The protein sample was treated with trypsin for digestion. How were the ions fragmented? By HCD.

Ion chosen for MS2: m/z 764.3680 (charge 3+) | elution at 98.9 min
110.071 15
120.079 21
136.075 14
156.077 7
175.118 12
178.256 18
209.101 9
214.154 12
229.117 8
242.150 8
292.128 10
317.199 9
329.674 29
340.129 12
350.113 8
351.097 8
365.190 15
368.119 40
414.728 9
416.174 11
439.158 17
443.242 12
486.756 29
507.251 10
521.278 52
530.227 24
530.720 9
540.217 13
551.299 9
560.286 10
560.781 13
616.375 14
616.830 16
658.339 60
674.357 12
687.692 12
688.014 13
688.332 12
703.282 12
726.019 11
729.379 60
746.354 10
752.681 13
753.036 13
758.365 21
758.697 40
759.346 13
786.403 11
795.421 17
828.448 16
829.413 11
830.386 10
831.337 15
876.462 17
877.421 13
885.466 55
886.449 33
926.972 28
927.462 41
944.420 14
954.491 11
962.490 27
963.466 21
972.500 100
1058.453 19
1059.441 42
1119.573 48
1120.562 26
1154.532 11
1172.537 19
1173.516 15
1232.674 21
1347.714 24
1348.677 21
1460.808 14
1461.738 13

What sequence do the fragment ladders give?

Given a precursor m/z of 764.3680 and a charge of 3+, the neutral mass equals 2290.082 Da.

Reading the y ions from the C-terminus, with water plus a proton (19.018) as the start:
y1 175.118: +156.100 = R
y3 317.199: +142.081 = possibly A + A
y5 521.278: +204.079 = a gap (could be F + G, in either order)
y6 658.339: +137.061 = H
y7 729.379: +71.040 = A
y8 828.448: +99.069 = V
y9 885.466: +57.018 = G
y10 972.500: +87.034 = S
y11 1119.573: +147.073 = F
y12 1232.674: +113.101 = L/I
Interval from the last y ion to the full peptide (MH+): 1058.42 = residues not identified by this step

The b series is read from the N-terminus and starts from a proton (1.007):
b? 368.119: +367.112 = residues not identified by this step
b? 439.158: +71.039 = A
b? 703.282: +264.124 = a gap (could be T + Y, in either order)
b? 831.337: +128.055 = Q
b? 944.420: +113.083 = L/I
b? 1059.441: +115.021 = D
b? 1172.537: +113.096 = L/I

Sequence with mass gaps: <gap 367.112>A<gap 264.124>QLDLFSGVAH<gap 204.079><gap 142.081>R. Mass does not tell L from I, so L stands for either.

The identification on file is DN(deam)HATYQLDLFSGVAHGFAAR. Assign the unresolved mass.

DN(deam)H weighs 367.113, for the gap of 367.112.
TY weighs 264.111, for the gap of 264.124.
GF weighs 204.090, for the gap of 204.079.
AA weighs 142.074, for the gap of 142.081.
Whole peptide: calculated 2290.077 Da, measured 2290.082.

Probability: 0.95
Peak identities: {"y1": 175.118, "y3": 317.199, "y5": 521.278, "y6": 658.339, "y6++": 329.674, "y7": 729.379, "y7++": 365.190, "y8": 828.448, "y8++": 414.728, "y9": 885.466, "y9++": 443.242, "y10": 972.500, "y10++": 486.756, "y11": 1119.573, "y11++": 560.286, "y12": 1232.674, "y12++": 616.830, "y16++": 876.462, "y17++": 926.972, "y18++": 962.490, "b3": 368.119, "b4": 439.158, "b6": 703.282, "b7": 831.337, "b7++": 416.174, "b8": 944.420, "b9": 1059.441, "b9++": 530.227, "b10": 1172.537, "y10-H2O": 954.491, "y15-NH3++": 786.403, "b3-H2O": 350.113, "b3-NH3": 351.097, "b10-H2O": 1154.532, "a3": 340.129, "prec-H2O+++": 758.365, "prec-NH3+++": 758.697, "int QL-CO": 214.154, "int LD": 229.117, "int QL": 242.150, "int YQ": 292.128, "H immonium": 110.071, "F immonium": 120.079, "Y immonium": 136.075}